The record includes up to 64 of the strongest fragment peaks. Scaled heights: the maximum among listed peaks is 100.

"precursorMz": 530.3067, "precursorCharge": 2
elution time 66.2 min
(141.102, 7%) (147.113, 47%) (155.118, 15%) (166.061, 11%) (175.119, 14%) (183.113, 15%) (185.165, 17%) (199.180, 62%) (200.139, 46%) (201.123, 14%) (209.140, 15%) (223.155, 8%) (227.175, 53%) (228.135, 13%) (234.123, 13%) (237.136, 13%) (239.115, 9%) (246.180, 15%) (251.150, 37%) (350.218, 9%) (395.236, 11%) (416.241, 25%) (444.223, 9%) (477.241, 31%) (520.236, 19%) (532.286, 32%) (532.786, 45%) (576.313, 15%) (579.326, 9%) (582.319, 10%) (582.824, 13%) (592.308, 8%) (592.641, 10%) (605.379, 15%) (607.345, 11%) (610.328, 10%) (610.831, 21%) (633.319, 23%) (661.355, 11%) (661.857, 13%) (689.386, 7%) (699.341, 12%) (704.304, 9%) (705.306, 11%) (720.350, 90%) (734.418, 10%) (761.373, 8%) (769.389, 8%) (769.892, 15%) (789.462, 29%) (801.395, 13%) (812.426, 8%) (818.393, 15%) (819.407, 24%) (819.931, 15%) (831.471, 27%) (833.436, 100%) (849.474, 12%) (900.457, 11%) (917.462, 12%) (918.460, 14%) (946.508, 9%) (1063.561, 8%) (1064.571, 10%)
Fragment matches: [(175.12, "y1"), (520.24, "y4"), (633.32, "y5"), (720.35, "y6"), (833.44, "y7"), (227.18, "b2"), (199.18, "a2")]
Shortlist: {"LLISLSEER": 0.99}
Theoretical neutral mass: 1058.5972 Da | Mass error: +1.6 ppm | Share of listed intensity explained: 29% | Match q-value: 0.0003 | Source protein: Muellerian-inhibiting factor (AMH, P03972) | Location: 550-558 | Precursor neutral mass: 1058.599 Da

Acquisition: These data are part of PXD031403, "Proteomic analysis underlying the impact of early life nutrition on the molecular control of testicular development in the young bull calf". The analysed material came from Bos taurus. Protein digestion was performed with trypsin. The peptide ions were fragmented by HCD; the mass spectrometer was Q Exactive.